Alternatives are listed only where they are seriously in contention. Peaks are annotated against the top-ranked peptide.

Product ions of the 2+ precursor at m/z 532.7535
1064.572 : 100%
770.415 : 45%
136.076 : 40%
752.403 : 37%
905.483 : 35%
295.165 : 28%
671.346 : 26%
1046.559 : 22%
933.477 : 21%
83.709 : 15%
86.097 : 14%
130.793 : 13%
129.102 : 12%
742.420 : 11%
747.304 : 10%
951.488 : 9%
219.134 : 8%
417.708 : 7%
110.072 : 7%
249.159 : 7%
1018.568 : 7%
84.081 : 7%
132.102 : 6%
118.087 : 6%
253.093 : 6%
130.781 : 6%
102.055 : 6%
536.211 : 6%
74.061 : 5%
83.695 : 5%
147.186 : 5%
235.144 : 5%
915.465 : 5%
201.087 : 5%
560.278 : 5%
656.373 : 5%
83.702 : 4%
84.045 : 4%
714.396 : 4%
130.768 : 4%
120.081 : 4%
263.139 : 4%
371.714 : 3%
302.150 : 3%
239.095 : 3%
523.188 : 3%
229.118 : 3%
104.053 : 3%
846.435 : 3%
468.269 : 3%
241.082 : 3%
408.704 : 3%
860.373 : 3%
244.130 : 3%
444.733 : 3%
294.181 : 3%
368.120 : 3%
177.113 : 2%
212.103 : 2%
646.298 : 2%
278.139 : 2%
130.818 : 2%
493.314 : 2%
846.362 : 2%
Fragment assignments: {"y(1) +V": 118.09, "y(2) +T": 219.13, "b(2) +DH": 253.09, "b(3) +D": 368.12, "b(5) +PA": 536.21, "b(7) +PN": 747.30, "imm T": 74.06, "imm H": 110.07}
Sequence: DHDPAPNVTV
Probability correct: 90%
Mods: none; Formula: C45H69N13O17; Theoretical neutral mass: 1063.4934 Da; Intensity explained: 8%; Bond coverage: 6 of 9; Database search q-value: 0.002

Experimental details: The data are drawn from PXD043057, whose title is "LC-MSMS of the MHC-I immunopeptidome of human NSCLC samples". Material from Homo sapiens was analysed. Sample details: material: lung tumor tissue; clinical group: non-small cell lung carcinoma; extract: MHC class I immunoprecipitation (W6/32), eluted peptides. The peptides under study were measured in the absence of a protease digestion step. Acquisition instrument: orbitrap.